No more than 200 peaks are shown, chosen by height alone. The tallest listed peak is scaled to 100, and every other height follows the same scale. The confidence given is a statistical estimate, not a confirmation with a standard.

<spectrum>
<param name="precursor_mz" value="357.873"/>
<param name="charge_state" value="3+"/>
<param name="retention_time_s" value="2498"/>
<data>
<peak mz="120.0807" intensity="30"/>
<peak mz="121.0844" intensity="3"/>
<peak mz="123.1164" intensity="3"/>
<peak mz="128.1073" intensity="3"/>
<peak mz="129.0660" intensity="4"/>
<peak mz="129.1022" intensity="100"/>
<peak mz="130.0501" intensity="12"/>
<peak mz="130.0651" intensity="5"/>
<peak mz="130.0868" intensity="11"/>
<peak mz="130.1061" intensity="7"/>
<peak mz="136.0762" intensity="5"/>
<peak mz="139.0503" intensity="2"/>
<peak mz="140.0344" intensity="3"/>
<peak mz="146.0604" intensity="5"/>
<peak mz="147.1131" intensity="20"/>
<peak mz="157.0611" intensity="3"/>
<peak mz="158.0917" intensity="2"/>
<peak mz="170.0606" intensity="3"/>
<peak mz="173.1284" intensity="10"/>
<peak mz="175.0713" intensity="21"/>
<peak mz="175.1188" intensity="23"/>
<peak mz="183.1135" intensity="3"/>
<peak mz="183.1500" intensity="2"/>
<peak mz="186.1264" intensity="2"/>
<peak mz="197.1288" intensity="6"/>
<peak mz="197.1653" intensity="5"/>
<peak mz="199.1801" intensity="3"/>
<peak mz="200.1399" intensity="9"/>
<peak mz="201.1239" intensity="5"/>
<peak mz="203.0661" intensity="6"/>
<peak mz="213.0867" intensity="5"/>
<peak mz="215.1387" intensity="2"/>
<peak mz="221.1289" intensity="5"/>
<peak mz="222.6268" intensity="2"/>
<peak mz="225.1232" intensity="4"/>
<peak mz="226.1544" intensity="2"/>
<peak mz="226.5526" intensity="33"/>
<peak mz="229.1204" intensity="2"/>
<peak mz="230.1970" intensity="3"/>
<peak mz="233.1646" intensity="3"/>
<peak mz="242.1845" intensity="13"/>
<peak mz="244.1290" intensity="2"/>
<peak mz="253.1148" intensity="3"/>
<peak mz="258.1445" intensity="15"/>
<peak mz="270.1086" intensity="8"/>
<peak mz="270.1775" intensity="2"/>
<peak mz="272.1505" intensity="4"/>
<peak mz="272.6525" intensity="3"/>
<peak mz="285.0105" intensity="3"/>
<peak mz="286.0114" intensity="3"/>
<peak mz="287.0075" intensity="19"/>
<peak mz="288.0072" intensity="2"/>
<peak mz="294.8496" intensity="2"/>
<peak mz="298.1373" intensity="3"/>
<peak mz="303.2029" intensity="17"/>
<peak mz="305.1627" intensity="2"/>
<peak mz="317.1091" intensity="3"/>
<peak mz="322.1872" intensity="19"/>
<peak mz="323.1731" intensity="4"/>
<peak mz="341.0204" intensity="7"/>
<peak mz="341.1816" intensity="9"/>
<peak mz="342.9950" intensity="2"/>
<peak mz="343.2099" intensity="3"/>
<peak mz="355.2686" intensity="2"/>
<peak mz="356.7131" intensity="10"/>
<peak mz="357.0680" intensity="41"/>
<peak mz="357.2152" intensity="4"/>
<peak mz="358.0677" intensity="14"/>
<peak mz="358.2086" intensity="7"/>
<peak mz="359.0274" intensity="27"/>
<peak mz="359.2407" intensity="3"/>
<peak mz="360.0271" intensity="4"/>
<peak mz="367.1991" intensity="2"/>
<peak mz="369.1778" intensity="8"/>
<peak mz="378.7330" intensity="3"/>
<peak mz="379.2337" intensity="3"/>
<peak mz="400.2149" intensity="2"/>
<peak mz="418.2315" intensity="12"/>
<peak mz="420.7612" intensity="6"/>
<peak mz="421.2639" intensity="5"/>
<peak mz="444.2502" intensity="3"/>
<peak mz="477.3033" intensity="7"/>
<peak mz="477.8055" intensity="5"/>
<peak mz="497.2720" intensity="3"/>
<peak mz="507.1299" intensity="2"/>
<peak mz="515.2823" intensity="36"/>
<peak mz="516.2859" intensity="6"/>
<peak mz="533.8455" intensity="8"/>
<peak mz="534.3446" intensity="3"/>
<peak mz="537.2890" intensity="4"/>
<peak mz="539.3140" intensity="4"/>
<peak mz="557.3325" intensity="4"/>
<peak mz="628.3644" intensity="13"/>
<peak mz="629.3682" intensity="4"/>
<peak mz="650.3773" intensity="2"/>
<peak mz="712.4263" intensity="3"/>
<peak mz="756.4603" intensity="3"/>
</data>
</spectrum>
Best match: DSLKIPDGVK
Confidence in the match: very strong
Other candidates: none
Modifications: none; Monoisotopic mass: 1070.5972 Da; Share of listed intensity explained: 39%; Cleavages seen: 7 of 9; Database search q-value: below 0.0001; From protein: ABC-type sugar transport system, periplasmic component (Ferpe_0452, H9UAP9); Location: 367-376; Precursor neutral mass: 1070.597 Da; Termini: one end was not made by the enzyme; Order not fixed by the main ion series: D1-S2, G8-V9
Fragment assignments:
- 147.1131: y1
- 303.2029: y3
- 418.2315: y4
- 515.2823: y5
- 258.1445: y5^2
- 628.3644: y6
- 756.4603: y7
- 378.7330: y7^2
- 203.0661: b2
- 444.2502: b4
- 222.6268: b4^2
- 557.3325: b5
- 129.1022: y1-H2O
- 130.0868: y1-NH3
- 400.2149: y4-H2O
- 497.2720: y5-H2O
- 298.1373: b3-H2O
- 539.3140: b5-H2O
- 175.0713: a2
- 270.1086: internal PDG
- 355.2686: internal LKI
- 369.1778: internal PDGV
- 516.2859: y5 iso1
- 629.3682: y6 iso1

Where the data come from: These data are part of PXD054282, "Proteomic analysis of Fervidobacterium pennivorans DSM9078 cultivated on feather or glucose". Sample from Fervidobacterium pennivorans DSM 9078. Sample conditions: strain: DSM 9078; genome: CP003260. For digestion, trypsin was used. Instrument | Orbitrap Exploris 480.